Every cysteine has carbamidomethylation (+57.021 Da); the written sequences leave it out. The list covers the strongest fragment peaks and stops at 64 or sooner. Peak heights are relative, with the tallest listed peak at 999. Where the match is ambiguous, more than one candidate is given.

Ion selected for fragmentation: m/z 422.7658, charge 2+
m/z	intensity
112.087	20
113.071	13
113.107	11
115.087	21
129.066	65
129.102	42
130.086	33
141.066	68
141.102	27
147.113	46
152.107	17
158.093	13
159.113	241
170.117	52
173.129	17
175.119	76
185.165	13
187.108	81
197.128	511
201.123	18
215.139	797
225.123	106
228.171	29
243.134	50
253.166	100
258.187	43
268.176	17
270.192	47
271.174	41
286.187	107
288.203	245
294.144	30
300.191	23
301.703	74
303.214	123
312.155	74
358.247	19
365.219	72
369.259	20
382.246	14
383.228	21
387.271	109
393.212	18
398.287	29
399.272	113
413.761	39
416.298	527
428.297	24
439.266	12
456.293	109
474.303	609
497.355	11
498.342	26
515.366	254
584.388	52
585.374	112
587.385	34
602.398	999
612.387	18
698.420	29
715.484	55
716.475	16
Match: ELSVLRK (secure)
Mods: none
Molecular formula: C37H69N11O11
Calculated monoisotopic mass: 843.5178 Da
Error: -0.9 ppm
Measured neutral mass: 843.517 Da
Assigned peaks:
112.087	20	R-NH3 immonium
113.071	13	?
113.107	11	?
115.087	21	?
129.066	65	?
129.102	42	y_1-H2O
130.086	33	y_1-NH3
141.066	68	?
141.102	27	?
147.113	46	y_1
152.107	17	?
158.093	13	?
159.113	241	int(SV-CO)
170.117	52	?
173.129	17	int(LS-CO)
175.119	76	?
185.165	13	?
187.108	81	int(SV)
197.128	511	?
201.123	18	int(LS)
215.139	797	a_2
225.123	106	b_2-H2O
228.171	29	?
243.134	50	b_2
253.166	100	?
258.187	43	y_4 2+
268.176	17	?
270.192	47	int(LR)
271.174	41	?
286.187	107	y_2-NH3
288.203	245	?
294.144	30	?
300.191	23	int(LSV)
301.703	74	y_5 2+
303.214	123	y_2
312.155	74	b_3-H2O
358.247	19	y_6 2+
365.219	72	?
369.259	20	int(VLR)
382.246	14	?
383.228	21	?
387.271	109	?
393.212	18	?
398.287	29	y_3-H2O
399.272	113	y_3-NH3
413.761	39	precursor-H2O 2+
416.298	527	y_3
428.297	24	?
439.266	12	?
456.293	109	int(SVLR)
474.303	609	?
497.355	11	y_4-H2O
498.342	26	y_4-NH3
515.366	254	y_4
584.388	52	y_5-H2O
585.374	112	y_5-NH3
587.385	34	?
602.398	999	y_5
612.387	18	?
698.420	29	b_6
715.484	55	y_6
716.475	16	?

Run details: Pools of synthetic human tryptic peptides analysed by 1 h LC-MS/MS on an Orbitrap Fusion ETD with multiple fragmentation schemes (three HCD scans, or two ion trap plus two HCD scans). Experimental condition: run type: standard. The technique used to fragment the peptides was HCD. The peptides are synthetic standards.